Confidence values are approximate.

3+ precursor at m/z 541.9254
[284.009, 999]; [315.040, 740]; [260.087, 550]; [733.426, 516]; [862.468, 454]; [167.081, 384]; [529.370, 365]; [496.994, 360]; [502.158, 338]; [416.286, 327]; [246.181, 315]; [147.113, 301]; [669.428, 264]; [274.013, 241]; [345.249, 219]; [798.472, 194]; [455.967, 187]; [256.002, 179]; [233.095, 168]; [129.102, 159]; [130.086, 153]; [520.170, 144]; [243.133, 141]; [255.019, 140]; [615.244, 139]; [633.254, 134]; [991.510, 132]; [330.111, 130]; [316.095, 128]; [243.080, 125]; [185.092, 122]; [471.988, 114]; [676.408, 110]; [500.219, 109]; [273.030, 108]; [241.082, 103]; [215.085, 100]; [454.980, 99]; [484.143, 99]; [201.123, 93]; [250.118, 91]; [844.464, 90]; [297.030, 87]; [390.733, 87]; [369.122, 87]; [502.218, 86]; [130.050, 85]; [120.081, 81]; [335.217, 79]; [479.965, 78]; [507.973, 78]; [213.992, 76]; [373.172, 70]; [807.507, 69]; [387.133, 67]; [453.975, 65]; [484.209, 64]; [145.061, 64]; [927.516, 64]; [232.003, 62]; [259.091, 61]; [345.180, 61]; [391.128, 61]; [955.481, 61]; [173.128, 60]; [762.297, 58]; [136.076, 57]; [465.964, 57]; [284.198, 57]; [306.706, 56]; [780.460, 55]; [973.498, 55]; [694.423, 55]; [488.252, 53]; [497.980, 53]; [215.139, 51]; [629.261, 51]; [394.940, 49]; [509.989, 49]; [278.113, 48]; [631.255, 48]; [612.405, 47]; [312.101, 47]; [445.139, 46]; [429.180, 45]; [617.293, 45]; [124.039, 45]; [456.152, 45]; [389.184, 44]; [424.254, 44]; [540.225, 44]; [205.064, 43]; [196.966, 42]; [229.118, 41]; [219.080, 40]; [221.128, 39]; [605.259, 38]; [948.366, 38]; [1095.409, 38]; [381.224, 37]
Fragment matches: 129.102 is y_1-H2O; 130.086 is y_1-NH3; 147.113 is y_1; 173.128 is y_3^2; 233.095 is a_2; 243.080 is b_2-H2O; 246.181 is y_2; 260.087 is int. SGD; 284.198 is int. LAV; 330.111 is b_3-H2O; 345.249 is y_3; 373.172 is int. SGDL; 387.133 is b_4-H2O; 389.184 is int. GM[Oxidation]LA; 391.128 is int. MSGD; 416.286 is y_4; 502.158 is b_5-H2O; 520.170 is b_5; 529.370 is y_5; 605.259 is a_6; 612.405 is y_6-CH4SO; 615.244 is b_6-H2O; 633.254 is b_6; 669.428 is y_7-CH4SO; 676.408 is y_6; 733.426 is y_7; 762.297 is b_7; 798.472 is y_8-CH4SO; 844.464 is y_8-H2O; 862.468 is y_8; 927.516 is y_9-CH4SO; 948.366 is b_9; 973.498 is y_9-H2O; 991.510 is y_9
Ranking:
* EMSGDLEEGM[Oxidation]LAVVK [0.99]
Mods: oxidation on M10
Calculated mass: 1622.7532 Da
Error: +0.7 ppm
Intensity explained: 45%
Bond coverage: 10 of 14
Neutral mass: 1622.754 Da

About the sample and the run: The material is from Homo sapiens. Digestion: trypsin. The spectra were recorded with HCD fragmentation.